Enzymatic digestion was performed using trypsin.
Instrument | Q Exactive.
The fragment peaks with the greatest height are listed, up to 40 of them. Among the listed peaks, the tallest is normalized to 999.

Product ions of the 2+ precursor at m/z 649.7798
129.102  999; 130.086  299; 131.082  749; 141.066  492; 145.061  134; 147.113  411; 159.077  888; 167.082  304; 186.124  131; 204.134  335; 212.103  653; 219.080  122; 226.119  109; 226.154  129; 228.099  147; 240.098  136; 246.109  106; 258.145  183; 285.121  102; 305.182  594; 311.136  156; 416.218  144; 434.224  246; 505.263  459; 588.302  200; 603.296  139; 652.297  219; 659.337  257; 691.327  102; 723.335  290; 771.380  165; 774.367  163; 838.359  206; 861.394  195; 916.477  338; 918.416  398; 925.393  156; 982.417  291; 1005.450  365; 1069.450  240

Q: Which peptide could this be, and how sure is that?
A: ASASGSDAM[Oxidation]AETGK
Confidence: 99%

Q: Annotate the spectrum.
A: y1-H2O at 129.102; y1-NH3 at 130.086; a2 at 131.082; b2-H2O at 141.066; internal-SG at 145.061; y1 at 147.113; b2 at 159.077; y2-H2O at 186.124; y2 at 204.134; b3-H2O at 212.103; internal-AM[Oxidation] at 219.080; internal-SAS-H2O at 228.099; internal-SAS at 246.109; y3 at 305.182; y4-H2O at 416.218; y4 at 434.224; y5 at 505.263; y6-CH4SO at 588.302; y6 at 652.297; y7-CH4SO at 659.337; y7 at 723.335; y8-CH4SO at 774.367; y8 at 838.359; y9-CH4SO at 861.394; y10-CH4SO at 918.416; y9 at 925.393; y10 at 982.417; y11-CH4SO at 1005.450; y11 at 1069.450